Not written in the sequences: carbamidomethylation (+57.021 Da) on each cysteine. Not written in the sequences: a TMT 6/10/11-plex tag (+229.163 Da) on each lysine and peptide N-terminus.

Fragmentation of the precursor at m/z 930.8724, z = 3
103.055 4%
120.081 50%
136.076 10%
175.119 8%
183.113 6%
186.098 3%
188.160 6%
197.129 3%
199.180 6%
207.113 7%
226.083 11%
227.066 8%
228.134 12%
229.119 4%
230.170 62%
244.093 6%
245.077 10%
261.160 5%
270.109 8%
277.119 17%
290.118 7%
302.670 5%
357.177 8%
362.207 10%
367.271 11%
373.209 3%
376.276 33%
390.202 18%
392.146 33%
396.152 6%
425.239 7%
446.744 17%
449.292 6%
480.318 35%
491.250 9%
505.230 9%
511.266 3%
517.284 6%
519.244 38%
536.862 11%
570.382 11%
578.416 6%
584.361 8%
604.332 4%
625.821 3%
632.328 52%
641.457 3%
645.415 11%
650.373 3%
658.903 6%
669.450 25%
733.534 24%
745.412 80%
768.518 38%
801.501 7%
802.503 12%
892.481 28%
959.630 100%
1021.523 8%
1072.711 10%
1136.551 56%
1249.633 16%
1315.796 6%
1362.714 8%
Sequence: CEILFEDLLLNEIPEKK - very high, 99%
Mods: only the fixed ones
Share of listed intensity explained: 76%
Bonds covered: 14 of 16
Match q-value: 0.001
From protein: Protein odr-4 homolog (Odr4, Q4PJX1)
Protein's organism: Mus musculus
Neutral mass: 2789.595 Da
Ion assignments:
y1+	376.276
y2+	733.534
y2++	367.271
y4+	959.630
y4++	480.318
y5+	1072.711
y5++	536.862
y7+	1315.796
b1+	390.202
b2+	519.244
b3+	632.328
b4+	745.412
b5+	892.481
b6+	1021.523
b7+	1136.551
b8+	1249.633
b9+	1362.714
a1+	362.207
a2+	491.250
a3+	604.332
int NE-H2O	226.083
int ED-H2O	227.066
int LN	228.134
int DL	229.119
int NE	244.093
int ED	245.077
int LF	261.160
int FE	277.119
int LNE	357.177
int FED	392.146
int LFED	505.230
int PEK	584.361
imm F	120.081
tag ion	230.170

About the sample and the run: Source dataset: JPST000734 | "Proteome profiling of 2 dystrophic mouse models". Sample origin: Mus musculus. Conditions of this sample: strain: C57BL/6 background; material: tibialis anterior muscle; health: mixed: healthy and Duchenne muscular dystrophy models; time: 80 weeks of age; multiplexed genotypes: wild type, mdx, mdx52 (3 mice each); fraction: IEF fraction 36. Digestion: trypsin. Instrument used: Q Exactive. Fragmentation used: HCD.